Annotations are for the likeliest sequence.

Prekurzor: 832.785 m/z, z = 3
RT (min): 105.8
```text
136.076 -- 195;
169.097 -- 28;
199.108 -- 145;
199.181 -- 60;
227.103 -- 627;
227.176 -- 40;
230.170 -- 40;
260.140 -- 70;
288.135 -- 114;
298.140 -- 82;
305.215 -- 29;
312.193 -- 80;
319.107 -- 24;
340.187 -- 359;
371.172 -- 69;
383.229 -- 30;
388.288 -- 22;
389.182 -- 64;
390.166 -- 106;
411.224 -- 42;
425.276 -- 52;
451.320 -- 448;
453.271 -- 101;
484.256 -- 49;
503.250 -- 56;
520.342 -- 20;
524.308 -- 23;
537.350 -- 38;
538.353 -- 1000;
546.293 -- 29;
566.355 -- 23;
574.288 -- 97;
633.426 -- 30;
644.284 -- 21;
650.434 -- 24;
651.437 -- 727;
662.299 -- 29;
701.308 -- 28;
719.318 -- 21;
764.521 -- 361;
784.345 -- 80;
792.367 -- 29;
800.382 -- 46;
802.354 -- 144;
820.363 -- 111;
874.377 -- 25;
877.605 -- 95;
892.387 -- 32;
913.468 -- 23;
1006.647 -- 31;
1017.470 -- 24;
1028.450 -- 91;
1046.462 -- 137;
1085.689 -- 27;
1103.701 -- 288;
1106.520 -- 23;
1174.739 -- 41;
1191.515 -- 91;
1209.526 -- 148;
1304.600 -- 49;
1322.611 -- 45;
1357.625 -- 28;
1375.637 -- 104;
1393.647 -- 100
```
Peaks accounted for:
  451.320 y1 +K[TMTpro]
  538.353 y2 +S
  651.437 y3 +L
  764.521 y4 +I
  877.605 y5 +I
  1006.647 y6 +E
  1103.701 y7 +P
  1174.739 y8 +A
  288.135 b2 +TW
  389.182 b3 +T
  662.299 b5 +LC[Carbamidomethyl]
  719.318 b6 +G
  820.363 b7 +T
  1046.462 b9 +PE
  1209.526 b10 +Y
  1322.611 b11 +L
  1393.647 b12 +A
  520.342 y2-H2O
  633.426 y3-H2O
  1085.689 y7-H2O
  371.172 b3-H2O
  484.256 b4-H2O
  644.284 b5-H2O
  701.308 b6-H2O
  802.354 b7-H2O
  1028.450 b9-H2O
  1191.515 b10-H2O
  1304.600 b11-H2O
  1375.637 b12-H2O
  260.140 a2
  792.367 a7
  169.097 internal AP
  199.108 internal TP
  199.181 internal II-CO
  227.103 internal PE
  227.176 internal II
  298.140 internal APE
  319.107 internal C[Carbamidomethyl]GT
  340.187 internal PEI
  390.166 internal PEY
  411.224 internal LAPE
  453.271 internal PEII
  503.250 internal PEYL
  566.355 internal PEIIL
  574.288 internal PEYLA
  136.076 Imm-Y
  305.215 intact tag
Top candidate: TWTLC[Carbamidomethyl]GTPEYLAPEIILSK[TMTpro] (99%)
Formula: C109[13C]7H183N23[15N]2O33S
Matched intensity: 91%
Cleavages seen: 15 of 18
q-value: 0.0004
Measured neutral mass: 2495.333 Da
Residues the ladder does not order: T1-W2, L4-C5, P8-E9

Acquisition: The sample material stems from Rattus norvegicus. Experimental condition: material: hippocampus; time: young adult (8 weeks old at start); tmt mix: ethanol gavage and water gavage rats; fraction: 3. The digestion used trypsin. Spectrometer: Q Exactive HF.